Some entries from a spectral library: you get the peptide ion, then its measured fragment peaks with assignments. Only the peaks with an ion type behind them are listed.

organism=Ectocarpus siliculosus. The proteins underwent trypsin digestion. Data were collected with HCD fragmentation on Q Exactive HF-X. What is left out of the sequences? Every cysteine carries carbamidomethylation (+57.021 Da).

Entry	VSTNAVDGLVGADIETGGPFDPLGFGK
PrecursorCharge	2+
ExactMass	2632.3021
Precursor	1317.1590
mz,norm. int.,assignment
204.135,76,y2
285.157,92,int. NAV
351.202,69,y3
374.168,165,int. STNA
408.224,221,y4
445.240,53,a5
455.225,89,b5-H2O
456.210,51,b5-NH3
473.236,307,b5
554.291,56,b6-H2O
555.283,57,b6-NH3
572.302,104,b6
618.361,999,y6
669.326,58,b7-H2O
687.329,103,b7
733.390,122,y7
744.355,54,b8
839.430,112,b9-H2O
840.415,95,b9-NH3
857.436,193,b9
956.495,78,b10
977.507,156,y9
1034.540,141,y10
1091.541,206,y11
1192.607,255,y12
1321.644,195,y13
1434.725,135,y14
1549.763,197,y15
1620.771,84,y16
1677.811,627,y17
1776.892,307,y18
1946.989,149,y20
2062.013,152,y21
2161.048,59,y22
//
ID confidence: very high